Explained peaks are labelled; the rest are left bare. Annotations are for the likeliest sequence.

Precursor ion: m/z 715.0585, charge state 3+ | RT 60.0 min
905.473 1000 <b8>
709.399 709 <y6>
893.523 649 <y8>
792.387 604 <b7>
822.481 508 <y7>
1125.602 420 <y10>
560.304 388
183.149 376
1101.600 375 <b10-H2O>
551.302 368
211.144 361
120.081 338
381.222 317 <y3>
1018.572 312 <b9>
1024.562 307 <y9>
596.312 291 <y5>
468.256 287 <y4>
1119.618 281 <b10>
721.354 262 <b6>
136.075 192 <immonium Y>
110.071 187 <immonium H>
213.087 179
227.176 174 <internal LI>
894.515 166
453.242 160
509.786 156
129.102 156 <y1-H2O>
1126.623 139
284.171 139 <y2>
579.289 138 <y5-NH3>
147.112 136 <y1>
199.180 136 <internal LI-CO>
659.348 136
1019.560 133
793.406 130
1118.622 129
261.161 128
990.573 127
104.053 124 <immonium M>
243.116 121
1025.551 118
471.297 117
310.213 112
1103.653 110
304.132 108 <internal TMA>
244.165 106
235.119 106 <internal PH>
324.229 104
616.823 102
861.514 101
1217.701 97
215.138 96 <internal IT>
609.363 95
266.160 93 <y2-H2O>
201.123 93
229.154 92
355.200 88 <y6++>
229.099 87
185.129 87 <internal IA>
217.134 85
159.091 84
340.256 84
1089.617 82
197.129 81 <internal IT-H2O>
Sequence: PPYSYIALITMAILQSPHK [0.99]
Precursor mass error: -0.5 ppm
Share of listed intensity explained: 62%
Bonds covered: 13 of 18
Precursor neutral mass: 2142.154 Da

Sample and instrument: The sample: run type: standard. Fragmentation mode: HCD. Origin: chemical peptide synthesis.